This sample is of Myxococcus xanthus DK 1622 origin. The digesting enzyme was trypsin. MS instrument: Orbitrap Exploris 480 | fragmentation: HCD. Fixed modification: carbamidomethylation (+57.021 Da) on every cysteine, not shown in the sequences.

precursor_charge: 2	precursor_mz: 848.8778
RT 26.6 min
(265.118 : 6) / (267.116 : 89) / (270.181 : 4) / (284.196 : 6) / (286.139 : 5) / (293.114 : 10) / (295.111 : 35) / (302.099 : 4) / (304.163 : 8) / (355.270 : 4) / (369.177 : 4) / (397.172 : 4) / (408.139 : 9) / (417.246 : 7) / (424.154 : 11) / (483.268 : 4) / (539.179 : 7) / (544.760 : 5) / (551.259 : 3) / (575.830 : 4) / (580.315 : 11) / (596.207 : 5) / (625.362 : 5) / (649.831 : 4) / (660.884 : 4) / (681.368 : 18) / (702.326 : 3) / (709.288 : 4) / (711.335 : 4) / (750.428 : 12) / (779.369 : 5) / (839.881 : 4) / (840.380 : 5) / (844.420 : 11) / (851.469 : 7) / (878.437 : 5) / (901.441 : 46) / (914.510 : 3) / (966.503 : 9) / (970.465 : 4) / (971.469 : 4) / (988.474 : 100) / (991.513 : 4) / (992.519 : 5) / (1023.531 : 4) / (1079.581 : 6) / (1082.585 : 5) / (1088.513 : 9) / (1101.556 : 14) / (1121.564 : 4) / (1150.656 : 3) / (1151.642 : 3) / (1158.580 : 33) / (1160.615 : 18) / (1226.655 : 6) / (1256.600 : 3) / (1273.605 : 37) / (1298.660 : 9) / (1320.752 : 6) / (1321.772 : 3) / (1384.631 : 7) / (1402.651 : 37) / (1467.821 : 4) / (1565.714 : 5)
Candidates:
1. MYEDGLSGYTYLER, 99%
Mods: none
Elemental formula: C75H109N17O26S
Precursor error: -2.4 ppm
Cleavages seen: 11 of 13
Protein match: Biosynthetic arginine decarboxylase (speA, Q1D8R4)
Observed mass: 1695.741 Da
Order taken from the database: Y9-T10, E13-R14
Assigned peaks: y2 at 304.163; y3 at 417.246; y4 at 580.315; y6 at 844.420; y7 at 901.441; y8 at 988.474; y9 at 1101.556; y10 at 1158.580; y11 at 1273.605; y12 at 1402.651; y13 at 1565.714; b2 at 295.111; b3 at 424.154; b4 at 539.179; b5 at 596.207; b6 at 709.288; y8-18 at 970.465; y12-18 at 1384.631; a2 at 267.116; precursor-18^2+ at 839.881; internal-YT at 265.118; internal-DGL at 286.139; internal-YE at 293.114; internal-EDG at 302.099; internal-YED at 408.139; precursor-18^2+ iso1 at 840.380; y8-18 iso1 at 971.469
Probable co-eluting peptide: ILGVVTRPEGQVAFIDTPGIHQAK/3 at m/z 849.48, with b3 at 284.196; y4 at 483.268; y7 at 750.428; y8 at 851.469; y9 at 966.503; y10 at 1079.581; b11 at 1150.656; y11 at 1226.655